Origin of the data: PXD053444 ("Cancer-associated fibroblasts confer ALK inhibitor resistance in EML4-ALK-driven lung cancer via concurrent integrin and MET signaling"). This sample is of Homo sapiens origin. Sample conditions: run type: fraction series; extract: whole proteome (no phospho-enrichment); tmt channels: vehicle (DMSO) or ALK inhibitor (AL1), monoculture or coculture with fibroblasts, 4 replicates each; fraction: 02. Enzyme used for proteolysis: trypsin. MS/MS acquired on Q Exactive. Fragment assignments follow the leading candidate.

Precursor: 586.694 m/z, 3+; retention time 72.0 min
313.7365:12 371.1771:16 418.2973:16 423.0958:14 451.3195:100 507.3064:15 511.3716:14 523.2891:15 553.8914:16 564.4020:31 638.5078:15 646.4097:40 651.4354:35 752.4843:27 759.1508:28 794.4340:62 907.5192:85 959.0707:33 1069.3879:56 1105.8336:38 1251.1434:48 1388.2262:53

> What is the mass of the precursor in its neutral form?
From (m/z − 1.00728) × 3 we get 1757.060 Da.

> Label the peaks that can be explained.
* 418.2973 = b1
* 451.3195 = y1
* 564.4020 = y2
* 651.4354 = y3
* 752.4843 = y4
* 794.4340 = b5
* 907.5192 = b6

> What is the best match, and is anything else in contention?
[TMTpro]-IGDFGLVTSLK[TMTpro]
Match confidence: 0.99

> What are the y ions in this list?
y1, y2, y3 and y4.

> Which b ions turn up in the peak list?
b1, b5 and b6.

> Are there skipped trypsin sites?
No missed cleavages.

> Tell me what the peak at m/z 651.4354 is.
Assignment for m/z 651.4354: y3, i.e. the last 3 residues (SLK), charge 1+.